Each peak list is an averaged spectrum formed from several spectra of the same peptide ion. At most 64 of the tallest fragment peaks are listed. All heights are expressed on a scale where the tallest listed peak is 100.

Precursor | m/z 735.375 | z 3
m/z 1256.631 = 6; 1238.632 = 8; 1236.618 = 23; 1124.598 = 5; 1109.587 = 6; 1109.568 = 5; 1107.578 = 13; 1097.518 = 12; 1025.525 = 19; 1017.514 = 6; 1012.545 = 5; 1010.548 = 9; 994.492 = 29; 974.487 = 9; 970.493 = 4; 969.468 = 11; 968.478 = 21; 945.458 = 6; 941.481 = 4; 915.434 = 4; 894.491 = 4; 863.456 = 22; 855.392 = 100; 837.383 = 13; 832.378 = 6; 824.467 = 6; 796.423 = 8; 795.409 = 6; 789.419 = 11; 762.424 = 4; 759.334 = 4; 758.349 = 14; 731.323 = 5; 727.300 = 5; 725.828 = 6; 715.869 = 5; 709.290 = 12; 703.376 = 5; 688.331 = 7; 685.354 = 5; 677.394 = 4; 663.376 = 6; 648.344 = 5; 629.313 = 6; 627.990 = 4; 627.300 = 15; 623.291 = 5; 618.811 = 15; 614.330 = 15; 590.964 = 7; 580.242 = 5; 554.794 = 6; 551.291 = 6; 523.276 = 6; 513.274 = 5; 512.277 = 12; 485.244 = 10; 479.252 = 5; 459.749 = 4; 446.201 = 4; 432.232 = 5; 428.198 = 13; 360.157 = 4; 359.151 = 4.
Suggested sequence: VEIAHIAEMIELPMN[+0.9840]HVEK
How sure: 99%
Theoretical neutral mass: 2203.1017 Da | Bonds covered: 10 of 18 | Residues whose order the peaks leave open: V1-I6, A7-E8, V17-K19
Fragment annotation: y(7) 855.392 | b(9) 994.492 | b(11) 1236.618 | b(8) 863.456 | y(8) 968.478 | y(5) 627.300 | b(11)(2+) 618.811 | y(6) 758.349 | y(7)(2+) 428.198 | b(10) 1107.578 | y(7)-H2O 837.383 | y(4) 512.277 | int. PMN[+0.9840]HVE 709.290 | y(9) 1097.518 | y(8) 13C 969.468 | b(6) 663.376 | y(4) 13C 513.274 | int. PMN[+0.9840]HV 580.242 | b(8)(2+) 432.232 | b(16)(2+) 915.434

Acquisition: Taxonomy: Zea mays. Fragmentation used: CID.